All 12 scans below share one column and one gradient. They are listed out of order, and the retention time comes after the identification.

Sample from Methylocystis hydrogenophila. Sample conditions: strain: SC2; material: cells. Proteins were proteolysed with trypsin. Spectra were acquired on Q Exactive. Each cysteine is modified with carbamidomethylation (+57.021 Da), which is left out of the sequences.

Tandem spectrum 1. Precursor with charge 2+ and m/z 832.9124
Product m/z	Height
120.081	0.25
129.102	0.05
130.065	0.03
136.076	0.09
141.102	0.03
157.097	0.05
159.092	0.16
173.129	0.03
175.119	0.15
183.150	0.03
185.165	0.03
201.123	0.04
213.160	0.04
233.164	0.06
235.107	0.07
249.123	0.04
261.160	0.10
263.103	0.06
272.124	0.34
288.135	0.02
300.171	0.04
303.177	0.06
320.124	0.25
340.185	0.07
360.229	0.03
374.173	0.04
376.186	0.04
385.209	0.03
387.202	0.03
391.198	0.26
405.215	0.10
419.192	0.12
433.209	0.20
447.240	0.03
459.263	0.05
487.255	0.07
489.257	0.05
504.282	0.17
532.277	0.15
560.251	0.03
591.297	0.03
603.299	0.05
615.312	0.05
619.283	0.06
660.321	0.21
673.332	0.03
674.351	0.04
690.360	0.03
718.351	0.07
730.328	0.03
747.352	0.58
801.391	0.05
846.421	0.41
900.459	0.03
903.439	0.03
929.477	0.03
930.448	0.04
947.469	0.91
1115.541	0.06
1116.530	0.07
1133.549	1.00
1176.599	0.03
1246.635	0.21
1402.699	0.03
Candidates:
1. VGDFLWTVSGNWQR, 99%
What each peak is: 175.119 -> y1; 303.177 -> y2; 489.257 -> y3; 603.299 -> y4; 660.321 -> y5; 747.352 -> y6; 846.421 -> y7; 947.469 -> y8; 1133.549 -> y9; 1246.635 -> y10; 157.097 -> b2; 272.124 -> b3; 419.192 -> b4; 532.277 -> b5; 718.351 -> b6; 730.328 -> y6-NH3; 930.448 -> y8-NH3; 1115.541 -> y9-H2O; 1116.530 -> y9-NH3; 615.312 -> y10-NH3++; 801.391 -> b7-H2O; 900.459 -> b8-H2O; 129.102 -> a2; 391.198 -> a4; 504.282 -> a5; 690.360 -> a6; 173.129 -> int TV-CO; 201.123 -> int TV; 233.164 -> int FL-CO; 235.107 -> int DF-CO; 261.160 -> int FL; 263.103 -> int DF; 288.135 -> int WT; 300.171 -> int LW; 320.124 -> int GDF; 376.186 -> int DFL; 387.202 -> int WTV; 433.209 -> int GDFL; 447.240 -> int FLW; 120.081 -> F immonium; 159.092 -> W immonium
RT: 95.5 min

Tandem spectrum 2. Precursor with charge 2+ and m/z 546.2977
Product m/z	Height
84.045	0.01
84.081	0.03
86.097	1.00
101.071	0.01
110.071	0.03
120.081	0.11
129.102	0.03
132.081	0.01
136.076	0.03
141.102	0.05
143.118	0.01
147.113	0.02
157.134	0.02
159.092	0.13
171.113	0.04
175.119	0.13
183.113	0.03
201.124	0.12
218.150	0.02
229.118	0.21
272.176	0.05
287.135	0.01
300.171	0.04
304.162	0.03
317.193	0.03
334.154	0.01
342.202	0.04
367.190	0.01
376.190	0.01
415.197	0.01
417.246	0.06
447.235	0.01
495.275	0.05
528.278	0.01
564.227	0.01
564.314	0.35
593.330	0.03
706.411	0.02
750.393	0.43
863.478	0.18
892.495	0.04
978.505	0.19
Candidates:
1. IDIWFIER, 99%
What each peak is: 175.119 -> y1; 304.162 -> y2; 417.246 -> y3; 564.314 -> y4; 750.393 -> y5; 863.478 -> y6; 978.505 -> y7; 229.118 -> b2; 342.202 -> b3; 528.278 -> b4; 287.135 -> y2-NH3; 367.190 -> y5-NH3++; 201.124 -> a2; 272.176 -> int IW-CO; 300.171 -> int IW; 334.154 -> int WF; 415.197 -> int DIW; 84.045 -> E-H2O immonium; 86.097 -> L/I immonium; 120.081 -> F immonium; 159.092 -> W immonium
RT: 95.4 min

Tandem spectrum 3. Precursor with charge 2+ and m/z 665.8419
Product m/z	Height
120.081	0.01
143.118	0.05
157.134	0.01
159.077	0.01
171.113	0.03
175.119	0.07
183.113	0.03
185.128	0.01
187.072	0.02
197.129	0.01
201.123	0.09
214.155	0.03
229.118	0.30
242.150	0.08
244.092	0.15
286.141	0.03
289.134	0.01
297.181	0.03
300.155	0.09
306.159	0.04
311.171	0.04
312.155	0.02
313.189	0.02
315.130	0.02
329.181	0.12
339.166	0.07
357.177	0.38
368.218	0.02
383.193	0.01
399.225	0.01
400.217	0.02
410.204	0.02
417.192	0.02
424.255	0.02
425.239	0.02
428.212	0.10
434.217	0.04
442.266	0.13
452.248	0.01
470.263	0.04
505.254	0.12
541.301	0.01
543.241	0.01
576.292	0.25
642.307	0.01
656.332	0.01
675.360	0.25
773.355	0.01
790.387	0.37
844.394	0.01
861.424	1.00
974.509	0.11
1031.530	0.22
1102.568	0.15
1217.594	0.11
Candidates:
1. IDAGIADVAAQMR, 99%
What each peak is: 175.119 -> y1; 306.159 -> y2; 434.217 -> y3; 505.254 -> y4; 576.292 -> y5; 675.360 -> y6; 790.387 -> y7; 861.424 -> y8; 974.509 -> y9; 1031.530 -> y10; 1102.568 -> y11; 1217.594 -> y12; 229.118 -> b2; 300.155 -> b3; 357.177 -> b4; 470.263 -> b5; 541.301 -> b6; 289.134 -> y2-NH3; 417.192 -> y3-NH3; 773.355 -> y7-NH3; 844.394 -> y8-NH3; 339.166 -> b4-H2O; 452.248 -> b5-H2O; 201.123 -> a2; 329.181 -> a4; 442.266 -> a5; 143.118 -> int GI-CO; 157.134 -> int IA-CO; 159.077 -> int DA-CO; 171.113 -> int GI; 185.128 -> int IA; 187.072 -> int DA; 242.150 -> int AGI; 244.092 -> int DAG; 286.141 -> int ADV; 313.189 -> int AGIA; 399.225 -> int IADV
RT: 68.9 min

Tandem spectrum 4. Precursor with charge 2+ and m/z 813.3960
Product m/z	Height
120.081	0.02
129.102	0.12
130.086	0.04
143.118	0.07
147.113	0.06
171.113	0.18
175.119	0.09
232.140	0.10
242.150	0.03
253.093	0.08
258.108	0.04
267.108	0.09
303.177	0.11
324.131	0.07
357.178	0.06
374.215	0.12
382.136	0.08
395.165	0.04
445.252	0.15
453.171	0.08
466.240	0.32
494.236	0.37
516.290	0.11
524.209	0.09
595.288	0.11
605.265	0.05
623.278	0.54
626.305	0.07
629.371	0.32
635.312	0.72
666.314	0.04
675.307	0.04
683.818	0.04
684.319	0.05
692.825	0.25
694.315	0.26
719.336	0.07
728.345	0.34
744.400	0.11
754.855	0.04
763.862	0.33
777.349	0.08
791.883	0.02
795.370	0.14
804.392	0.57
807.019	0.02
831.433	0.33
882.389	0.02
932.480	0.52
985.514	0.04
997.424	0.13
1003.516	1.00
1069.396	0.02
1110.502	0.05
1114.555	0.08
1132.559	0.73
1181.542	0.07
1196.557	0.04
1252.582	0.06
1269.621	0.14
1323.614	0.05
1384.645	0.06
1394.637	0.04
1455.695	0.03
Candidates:
1. VAADHEATSDLAAAAGR, 99%
What each peak is: 175.119 -> y1; 232.140 -> y2; 303.177 -> y3; 374.215 -> y4; 445.252 -> y5; 516.290 -> y6; 629.371 -> y7; 744.400 -> y8; 831.433 -> y9; 932.480 -> y10; 1003.516 -> y11; 1132.559 -> y12; 1269.621 -> y13; 635.312 -> y13++; 1384.645 -> y14; 692.825 -> y14++; 1455.695 -> y15; 728.345 -> y15++; 763.862 -> y16++; 171.113 -> b2; 242.150 -> b3; 357.178 -> b4; 494.236 -> b5; 623.278 -> b6; 694.315 -> b7; 795.370 -> b8; 882.389 -> b9; 997.424 -> b10; 1110.502 -> b11; 1181.542 -> b12; 1252.582 -> b13; 1323.614 -> b14; 985.514 -> y11-H2O; 1114.555 -> y12-H2O; 626.305 -> y13-H2O++; 683.818 -> y14-H2O++; 684.319 -> y14-NH3++; 719.336 -> y15-H2O++; 754.855 -> y16-H2O++; 605.265 -> b6-H2O; 777.349 -> b8-H2O; 143.118 -> a2; 466.240 -> a5; 595.288 -> a6; 804.392 -> parent-H2O++; 253.093 -> int DH; 258.108 -> int AAD; 267.108 -> int HE; 324.131 -> int ADH; 382.136 -> int DHE; 395.165 -> int AADH; 453.171 -> int ADHE
RT: 37.0 min

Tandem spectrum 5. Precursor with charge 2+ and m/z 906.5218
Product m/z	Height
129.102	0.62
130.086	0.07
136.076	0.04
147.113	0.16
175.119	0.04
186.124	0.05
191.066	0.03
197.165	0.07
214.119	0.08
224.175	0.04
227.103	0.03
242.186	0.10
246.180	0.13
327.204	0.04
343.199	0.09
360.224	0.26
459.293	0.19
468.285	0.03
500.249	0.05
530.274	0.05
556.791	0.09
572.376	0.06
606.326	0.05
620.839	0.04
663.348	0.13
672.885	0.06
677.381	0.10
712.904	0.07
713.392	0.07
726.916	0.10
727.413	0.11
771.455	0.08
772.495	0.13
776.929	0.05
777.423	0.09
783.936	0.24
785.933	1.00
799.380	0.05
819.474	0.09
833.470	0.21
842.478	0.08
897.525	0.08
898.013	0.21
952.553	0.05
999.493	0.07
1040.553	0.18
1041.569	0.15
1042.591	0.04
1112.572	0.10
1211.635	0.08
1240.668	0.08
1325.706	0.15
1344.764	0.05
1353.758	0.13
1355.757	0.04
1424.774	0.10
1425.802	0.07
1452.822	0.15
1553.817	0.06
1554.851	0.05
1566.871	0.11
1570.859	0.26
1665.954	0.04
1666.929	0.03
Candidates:
1. KIPEFRPGDTVIVNVK, 99%
What each peak is: 147.113 -> y1; 246.180 -> y2; 360.224 -> y3; 459.293 -> y4; 572.376 -> y5; 772.495 -> y7; 1344.764 -> y12; 672.885 -> y12++; 1570.859 -> y14; 785.933 -> y14++; 842.478 -> y15++; 242.186 -> b2; 468.285 -> b4; 771.455 -> b6; 1040.553 -> b9; 1240.668 -> b11; 620.839 -> b11++; 1353.758 -> b12; 677.381 -> b12++; 1452.822 -> b13; 726.916 -> b13++; 1566.871 -> b14; 783.936 -> b14++; 833.470 -> b15++; 129.102 -> y1-H2O; 130.086 -> y1-NH3; 343.199 -> y3-NH3; 776.929 -> y14-H2O++; 777.423 -> y14-NH3++; 1666.929 -> y15-NH3; 224.175 -> b2-H2O; 897.525 -> parent-H2O++; 898.013 -> parent-NH3++; 186.124 -> int VN-CO; 214.119 -> int VN; 227.103 -> int PE; 327.204 -> int IVN; 530.274 -> int PEFR; 727.413 -> b13++ M+1
RT: 63.8 min

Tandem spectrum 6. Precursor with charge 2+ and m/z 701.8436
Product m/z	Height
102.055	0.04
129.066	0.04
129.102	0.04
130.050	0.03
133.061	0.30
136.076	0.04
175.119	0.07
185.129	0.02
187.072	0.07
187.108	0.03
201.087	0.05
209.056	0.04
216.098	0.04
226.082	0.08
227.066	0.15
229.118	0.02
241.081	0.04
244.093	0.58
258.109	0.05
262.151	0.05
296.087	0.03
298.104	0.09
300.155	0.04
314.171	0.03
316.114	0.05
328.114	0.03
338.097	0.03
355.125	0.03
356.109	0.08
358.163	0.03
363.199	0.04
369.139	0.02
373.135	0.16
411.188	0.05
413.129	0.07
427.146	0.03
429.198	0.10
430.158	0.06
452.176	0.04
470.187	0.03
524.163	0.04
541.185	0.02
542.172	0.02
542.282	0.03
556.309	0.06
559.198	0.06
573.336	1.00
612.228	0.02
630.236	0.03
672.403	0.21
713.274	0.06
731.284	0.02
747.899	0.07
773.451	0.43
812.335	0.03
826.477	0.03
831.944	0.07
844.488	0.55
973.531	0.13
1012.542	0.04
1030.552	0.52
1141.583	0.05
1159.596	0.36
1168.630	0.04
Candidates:
1. DQEGEATVPLTSR, 99%
What each peak is: 175.119 -> y1; 262.151 -> y2; 363.199 -> y3; 573.336 -> y5; 672.403 -> y6; 773.451 -> y7; 844.488 -> y8; 973.531 -> y9; 1030.552 -> y10; 1159.596 -> y11; 244.093 -> b2; 373.135 -> b3; 430.158 -> b4; 559.198 -> b5; 630.236 -> b6; 731.284 -> b7; 556.309 -> y5-NH3; 826.477 -> y8-H2O; 1012.542 -> y10-H2O; 1141.583 -> y11-H2O; 226.082 -> b2-H2O; 227.066 -> b2-NH3; 355.125 -> b3-H2O; 356.109 -> b3-NH3; 413.129 -> b4-NH3; 541.185 -> b5-H2O; 542.172 -> b5-NH3; 612.228 -> b6-H2O; 713.274 -> b7-H2O; 812.335 -> b8-H2O; 216.098 -> a2; 187.072 -> int EG; 201.087 -> int EA; 258.109 -> int QE; 298.104 -> int EGE-H2O; 316.114 -> int EGE; 102.055 -> E immonium
RT: 40.4 min

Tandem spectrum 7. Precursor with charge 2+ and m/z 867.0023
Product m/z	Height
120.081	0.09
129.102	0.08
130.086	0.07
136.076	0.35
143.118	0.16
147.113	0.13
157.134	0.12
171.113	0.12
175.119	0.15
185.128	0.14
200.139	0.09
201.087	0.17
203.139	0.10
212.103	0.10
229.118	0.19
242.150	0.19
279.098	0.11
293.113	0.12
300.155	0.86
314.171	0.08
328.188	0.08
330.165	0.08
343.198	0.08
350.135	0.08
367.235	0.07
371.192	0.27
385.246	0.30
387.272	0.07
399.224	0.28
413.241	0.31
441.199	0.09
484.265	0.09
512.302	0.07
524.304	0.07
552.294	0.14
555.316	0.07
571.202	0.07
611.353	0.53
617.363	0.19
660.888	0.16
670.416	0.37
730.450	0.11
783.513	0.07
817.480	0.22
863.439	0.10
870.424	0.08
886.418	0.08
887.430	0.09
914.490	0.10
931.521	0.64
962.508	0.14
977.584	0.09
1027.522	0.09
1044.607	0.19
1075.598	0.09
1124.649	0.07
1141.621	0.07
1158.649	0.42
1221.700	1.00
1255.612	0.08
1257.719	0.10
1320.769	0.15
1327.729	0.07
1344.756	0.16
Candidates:
1. LDAIVPFGHLPVDVIK, 99%
What each peak is: 147.113 -> y1; 670.416 -> y6; 977.584 -> y9; 1124.649 -> y10; 1221.700 -> y11; 611.353 -> y11++; 1320.769 -> y12; 660.888 -> y12++; 229.118 -> b2; 300.155 -> b3; 413.241 -> b4; 129.102 -> y1-H2O; 130.086 -> y1-NH3; 385.246 -> a4; 314.171 -> int VDV; 328.188 -> int DVI; 399.224 -> int DAIV; 524.304 -> int PVDVI; 552.294 -> int PFGHL; 120.081 -> F immonium
RT: 100.6 min

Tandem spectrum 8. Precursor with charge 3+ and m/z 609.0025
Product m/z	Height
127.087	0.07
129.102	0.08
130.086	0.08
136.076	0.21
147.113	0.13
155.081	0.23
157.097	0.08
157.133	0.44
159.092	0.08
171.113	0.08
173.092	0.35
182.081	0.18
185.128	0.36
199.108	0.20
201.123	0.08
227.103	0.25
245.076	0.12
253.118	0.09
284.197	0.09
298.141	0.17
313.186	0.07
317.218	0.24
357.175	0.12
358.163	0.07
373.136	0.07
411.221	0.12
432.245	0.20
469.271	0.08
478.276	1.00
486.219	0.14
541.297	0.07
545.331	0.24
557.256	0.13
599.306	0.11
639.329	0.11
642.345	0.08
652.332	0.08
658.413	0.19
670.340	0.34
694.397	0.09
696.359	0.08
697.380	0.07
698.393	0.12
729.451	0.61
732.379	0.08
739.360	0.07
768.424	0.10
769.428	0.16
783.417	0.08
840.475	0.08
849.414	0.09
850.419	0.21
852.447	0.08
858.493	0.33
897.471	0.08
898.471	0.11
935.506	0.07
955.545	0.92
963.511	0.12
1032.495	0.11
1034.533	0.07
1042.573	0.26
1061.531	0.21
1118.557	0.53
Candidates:
1. IALGADELSPEALIDGIK, 99%
What each peak is: 147.113 -> y1; 317.218 -> y3; 432.245 -> y4; 545.331 -> y5; 658.413 -> y6; 729.451 -> y7; 858.493 -> y8; 955.545 -> y9; 478.276 -> y9++; 1042.573 -> y10; 185.128 -> b2; 541.297 -> b6; 670.340 -> b7; 783.417 -> b8; 129.102 -> y1-H2O; 130.086 -> y1-NH3; 840.475 -> y8-H2O; 469.271 -> y9-H2O++; 652.332 -> b7-H2O; 852.447 -> b9-H2O; 157.133 -> a2; 642.345 -> a7; 171.113 -> int LG; 199.108 -> int PE-CO; 201.123 -> int LS; 227.103 -> int PE; 245.076 -> int DE; 298.141 -> int PEA; 313.186 -> int ALGA; 357.175 -> int LGAD; 358.163 -> int DEL; 373.136 -> int GADE; 411.221 -> int PEAL
RT: 107.7 min

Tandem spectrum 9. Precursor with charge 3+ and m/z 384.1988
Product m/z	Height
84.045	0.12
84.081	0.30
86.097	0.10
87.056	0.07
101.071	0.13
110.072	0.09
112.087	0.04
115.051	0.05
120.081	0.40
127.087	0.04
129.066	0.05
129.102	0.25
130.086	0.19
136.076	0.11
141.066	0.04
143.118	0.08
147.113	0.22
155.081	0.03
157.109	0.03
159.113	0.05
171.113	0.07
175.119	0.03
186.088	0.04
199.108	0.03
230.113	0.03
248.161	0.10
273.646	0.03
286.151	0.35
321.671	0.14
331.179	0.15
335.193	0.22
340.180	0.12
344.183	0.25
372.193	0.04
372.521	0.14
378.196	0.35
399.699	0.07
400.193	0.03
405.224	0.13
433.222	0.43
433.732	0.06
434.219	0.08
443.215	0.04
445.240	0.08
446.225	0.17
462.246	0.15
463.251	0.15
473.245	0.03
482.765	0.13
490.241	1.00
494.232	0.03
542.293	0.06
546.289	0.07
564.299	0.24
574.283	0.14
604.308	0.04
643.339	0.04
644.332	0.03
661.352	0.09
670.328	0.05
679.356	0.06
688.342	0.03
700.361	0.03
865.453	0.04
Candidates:
1. REFGPTQSTK, 99%
What each peak is: 147.113 -> y1; 248.161 -> y2; 335.193 -> y3; 463.251 -> y4; 564.299 -> y5; 661.352 -> y6; 331.179 -> y6++; 286.151 -> b2; 433.222 -> b3; 490.241 -> b4; 688.342 -> b6; 129.102 -> y1-H2O; 130.086 -> y1-NH3; 445.240 -> y4-H2O; 446.225 -> y4-NH3; 546.289 -> y5-H2O; 273.646 -> y5-H2O++; 643.339 -> y6-H2O; 700.361 -> y7-H2O; 670.328 -> b6-H2O; 399.699 -> b7-H2O++; 400.193 -> b7-NH3++; 443.215 -> b8-H2O++; 494.232 -> b9-NH3++; 405.224 -> a3; 462.246 -> a4; 378.196 -> parent-H2O+++; 127.087 -> int GP-CO; 155.081 -> int GP; 171.113 -> int PT-CO; 199.108 -> int PT; 230.113 -> int TQ; 84.045 -> E-H2O immonium; 84.081 -> K-NH3 immonium; 101.071 -> Q immonium; 112.087 -> R-NH3 immonium; 120.081 -> F immonium
RT: 15.3 min

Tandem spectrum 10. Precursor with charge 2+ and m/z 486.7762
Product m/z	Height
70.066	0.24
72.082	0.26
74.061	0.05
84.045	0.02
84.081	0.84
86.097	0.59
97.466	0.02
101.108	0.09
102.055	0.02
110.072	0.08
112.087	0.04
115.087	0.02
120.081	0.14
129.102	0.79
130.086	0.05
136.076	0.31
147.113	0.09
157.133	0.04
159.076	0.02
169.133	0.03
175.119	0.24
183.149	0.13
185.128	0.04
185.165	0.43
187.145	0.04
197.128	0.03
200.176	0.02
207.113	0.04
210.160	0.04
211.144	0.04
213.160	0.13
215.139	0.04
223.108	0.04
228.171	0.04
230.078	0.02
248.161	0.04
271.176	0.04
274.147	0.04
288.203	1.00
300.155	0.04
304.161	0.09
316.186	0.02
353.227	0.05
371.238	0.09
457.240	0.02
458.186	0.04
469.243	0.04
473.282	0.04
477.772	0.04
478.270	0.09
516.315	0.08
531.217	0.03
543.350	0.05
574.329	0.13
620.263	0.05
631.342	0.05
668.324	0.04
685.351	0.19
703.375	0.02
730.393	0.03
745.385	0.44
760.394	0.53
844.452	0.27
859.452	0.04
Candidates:
1. KVNDLDIR, 99%
What each peak is: 175.119 -> y1; 288.203 -> y2; 516.315 -> y4; 631.342 -> y5; 745.385 -> y6; 844.452 -> y7; 228.171 -> b2; 457.240 -> b4; 685.351 -> b6; 271.176 -> y2-NH3; 210.160 -> b2-H2O; 211.144 -> b2-NH3; 668.324 -> b6-NH3; 101.108 -> a1; 200.176 -> a2; 477.772 -> parent-H2O++; 230.078 -> int ND; 458.186 -> int NDLD; 72.082 -> V immonium; 84.081 -> K-NH3 immonium; 86.097 -> L/I immonium; 112.087 -> R-NH3 immonium
RT: 28.0 min

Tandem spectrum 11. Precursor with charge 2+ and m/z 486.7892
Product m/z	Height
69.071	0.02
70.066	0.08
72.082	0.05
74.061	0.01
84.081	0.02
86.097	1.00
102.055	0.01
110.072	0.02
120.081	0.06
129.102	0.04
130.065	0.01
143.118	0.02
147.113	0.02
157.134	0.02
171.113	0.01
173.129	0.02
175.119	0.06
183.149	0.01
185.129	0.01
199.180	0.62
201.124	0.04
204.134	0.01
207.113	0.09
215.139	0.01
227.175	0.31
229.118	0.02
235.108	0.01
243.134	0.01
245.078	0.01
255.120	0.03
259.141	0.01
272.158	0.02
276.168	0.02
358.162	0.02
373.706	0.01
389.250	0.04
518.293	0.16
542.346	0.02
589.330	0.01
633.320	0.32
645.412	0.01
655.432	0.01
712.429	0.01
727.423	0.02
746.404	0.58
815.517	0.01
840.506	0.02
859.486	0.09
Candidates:
1. LLIDELTR, 99%
What each peak is: 175.119 -> y1; 276.168 -> y2; 389.250 -> y3; 518.293 -> y4; 633.320 -> y5; 746.404 -> y6; 373.706 -> y6++; 859.486 -> y7; 227.175 -> b2; 259.141 -> y2-NH3; 199.180 -> a2; 201.124 -> int ID-CO; 215.139 -> int LT; 229.118 -> int ID; 243.134 -> int EL; 245.078 -> int DE; 358.162 -> int IDE; 74.061 -> T immonium; 86.097 -> L/I immonium; 102.055 -> E immonium
RT: 72.9 min

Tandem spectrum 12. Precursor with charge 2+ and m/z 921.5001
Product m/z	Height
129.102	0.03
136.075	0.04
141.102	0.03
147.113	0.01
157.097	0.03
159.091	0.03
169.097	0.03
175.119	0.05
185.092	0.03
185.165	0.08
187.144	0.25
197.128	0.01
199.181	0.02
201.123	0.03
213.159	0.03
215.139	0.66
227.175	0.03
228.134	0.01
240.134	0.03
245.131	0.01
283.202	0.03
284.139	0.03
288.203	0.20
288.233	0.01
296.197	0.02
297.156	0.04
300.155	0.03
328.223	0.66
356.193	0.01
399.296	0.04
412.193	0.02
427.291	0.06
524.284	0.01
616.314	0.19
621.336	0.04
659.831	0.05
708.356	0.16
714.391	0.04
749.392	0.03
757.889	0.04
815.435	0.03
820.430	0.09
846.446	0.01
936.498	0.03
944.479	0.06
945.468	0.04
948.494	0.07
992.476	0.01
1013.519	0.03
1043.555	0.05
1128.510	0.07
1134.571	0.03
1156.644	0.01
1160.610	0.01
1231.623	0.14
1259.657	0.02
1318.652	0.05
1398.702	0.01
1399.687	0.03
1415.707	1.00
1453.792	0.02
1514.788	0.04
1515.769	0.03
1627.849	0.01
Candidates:
1. TILVPSPWQAQFADLR, 99%
What each peak is: 175.119 -> y1; 288.203 -> y2; 621.336 -> y5; 749.392 -> y6; 820.430 -> y7; 948.494 -> y8; 1134.571 -> y9; 1231.623 -> y10; 616.314 -> y10++; 1318.652 -> y11; 659.831 -> y11++; 1415.707 -> y12; 708.356 -> y12++; 1514.788 -> y13; 757.889 -> y13++; 1627.849 -> y14; 215.139 -> b2; 328.223 -> b3; 427.291 -> b4; 197.128 -> b2-H2O; 187.144 -> a2; 399.296 -> a4; 157.097 -> int PS-CO; 185.092 -> int PS; 185.165 -> int LV-CO; 199.181 -> int IL-CO; 213.159 -> int LV; 227.175 -> int IL; 284.139 -> int PW; 300.155 -> int ADL; 159.091 -> W immonium
RT: 103.2 min